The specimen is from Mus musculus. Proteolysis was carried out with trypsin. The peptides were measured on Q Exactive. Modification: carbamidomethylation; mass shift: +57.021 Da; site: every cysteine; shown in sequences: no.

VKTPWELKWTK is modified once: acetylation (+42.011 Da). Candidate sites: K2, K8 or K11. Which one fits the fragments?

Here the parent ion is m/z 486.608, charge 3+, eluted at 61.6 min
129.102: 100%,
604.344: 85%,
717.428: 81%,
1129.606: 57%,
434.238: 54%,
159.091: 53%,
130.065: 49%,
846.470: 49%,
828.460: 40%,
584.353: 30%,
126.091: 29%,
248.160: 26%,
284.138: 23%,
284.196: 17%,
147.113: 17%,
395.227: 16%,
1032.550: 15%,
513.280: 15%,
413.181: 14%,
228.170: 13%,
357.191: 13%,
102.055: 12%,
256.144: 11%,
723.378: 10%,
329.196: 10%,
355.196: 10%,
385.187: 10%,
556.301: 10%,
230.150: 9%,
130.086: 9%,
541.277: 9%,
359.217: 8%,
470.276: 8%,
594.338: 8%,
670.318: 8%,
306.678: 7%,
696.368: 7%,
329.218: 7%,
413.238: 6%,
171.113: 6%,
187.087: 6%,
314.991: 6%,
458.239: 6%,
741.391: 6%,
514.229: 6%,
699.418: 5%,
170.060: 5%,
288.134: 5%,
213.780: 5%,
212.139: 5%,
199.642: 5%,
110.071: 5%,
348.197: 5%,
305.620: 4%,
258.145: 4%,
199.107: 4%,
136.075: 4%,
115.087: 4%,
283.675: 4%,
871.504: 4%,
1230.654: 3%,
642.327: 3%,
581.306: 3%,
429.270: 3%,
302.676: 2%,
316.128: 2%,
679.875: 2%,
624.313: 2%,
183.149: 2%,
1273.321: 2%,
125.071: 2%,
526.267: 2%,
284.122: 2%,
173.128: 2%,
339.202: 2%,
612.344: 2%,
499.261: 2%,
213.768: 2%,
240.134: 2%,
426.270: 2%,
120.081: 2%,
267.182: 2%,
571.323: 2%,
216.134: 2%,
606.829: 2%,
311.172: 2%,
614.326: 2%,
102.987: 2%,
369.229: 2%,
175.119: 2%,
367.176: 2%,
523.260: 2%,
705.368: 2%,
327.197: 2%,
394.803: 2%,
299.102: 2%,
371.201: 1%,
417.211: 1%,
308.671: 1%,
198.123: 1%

Ion(s) y1 at 147.113, y2 at 248.160 and y3 at 434.238: match for K8, no match for K11. Evidence: y4 at 604.344, y5 at 717.428 and y8 at 1129.606. Fits K8. Does not fit K2. The position is K8, as in VKTPWELK(+42.01)WTK.

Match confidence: very high
Peaks accounted for: {"102.055": "imm. E", "126.091": "imm. K(ac)-17", "129.102": "y1-18", "130.086": "y1-17", "147.113": "y1", "159.091": "imm. W", "171.113": "internal TP-28", "199.107": "internal TP", "228.170": "b2", "230.150": "y2-18", "248.160": "y2", "256.144": "internal PW-28", "284.138": "internal PW", "284.196": "internal LK(+42.01)", "288.134": "internal WT", "302.676": "y4(2+)", "306.678": "b5(2+)", "316.128": "internal WE", "329.196": "internal K(+42.01)W-28", "329.218": "b3", "357.191": "internal K(+42.01)W", "359.217": "y5(2+)", "367.176": "internal TPW-18", "371.201": "b6(2+)", "385.187": "internal TPW", "395.227": "internal ELK(+42.01)-18", "413.181": "internal PWE", "413.238": "internal ELK(+42.01)", "417.211": "y3-17", "426.270": "b4", "434.238": "y3", "458.239": "internal K(+42.01)WT", "470.276": "internal LK(+42.01)W", "513.280": "internal KTPW", "514.229": "internal TPWE", "526.267": "internal PWEL", "556.301": "y8-18(2+)", "571.323": "internal LK(+42.01)WT", "584.353": "a5", "594.338": "b5-18", "604.344": "y4", "606.829": "y9-18(2+)", "612.344": "b5", "679.875": "y10(2+)", "696.368": "internal PWELK(+42.01)", "699.418": "y5-18", "717.428": "y5", "723.378": "b6-18", "741.391": "b6", "828.460": "y6-18", "846.470": "y6", "1032.550": "y7", "1129.606": "y8", "1230.654": "y9"}